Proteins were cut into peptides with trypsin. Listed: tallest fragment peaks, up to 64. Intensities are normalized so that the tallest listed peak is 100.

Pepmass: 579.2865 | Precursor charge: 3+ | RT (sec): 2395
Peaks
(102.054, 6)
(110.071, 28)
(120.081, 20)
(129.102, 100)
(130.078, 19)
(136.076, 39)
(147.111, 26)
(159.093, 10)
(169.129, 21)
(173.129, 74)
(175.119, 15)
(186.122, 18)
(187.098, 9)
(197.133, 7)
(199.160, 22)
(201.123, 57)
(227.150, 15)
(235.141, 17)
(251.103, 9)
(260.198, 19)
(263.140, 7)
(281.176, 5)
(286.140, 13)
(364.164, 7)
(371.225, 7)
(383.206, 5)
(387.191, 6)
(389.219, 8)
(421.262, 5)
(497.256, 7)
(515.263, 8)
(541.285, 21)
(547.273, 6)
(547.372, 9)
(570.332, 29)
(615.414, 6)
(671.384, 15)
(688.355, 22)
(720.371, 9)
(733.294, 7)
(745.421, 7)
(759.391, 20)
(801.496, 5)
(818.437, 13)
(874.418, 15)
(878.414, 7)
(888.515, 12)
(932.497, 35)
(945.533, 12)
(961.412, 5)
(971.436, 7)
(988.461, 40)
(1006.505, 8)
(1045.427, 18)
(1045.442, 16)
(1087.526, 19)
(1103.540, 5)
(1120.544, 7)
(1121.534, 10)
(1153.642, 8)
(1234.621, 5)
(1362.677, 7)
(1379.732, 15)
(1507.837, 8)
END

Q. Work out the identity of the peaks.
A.
175.12  y1 +R
541.29  y5
688.36  y6 +F
759.39  y7 +A
874.42  y8 +D
988.46  y9 +N
1087.53  y10 +V
201.12  b2 +SL
387.19  b4 +AD
971.44  y9-NH3
173.13  a2
286.14  int ADV
110.07  imm. H
120.08  imm. F
136.08  imm. Y

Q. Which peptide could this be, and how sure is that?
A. {"SLADVYVNDAFGTAHR": 0.99}

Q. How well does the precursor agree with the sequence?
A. m/z calculated: 579.2848. Resulting error: +2.9 ppm.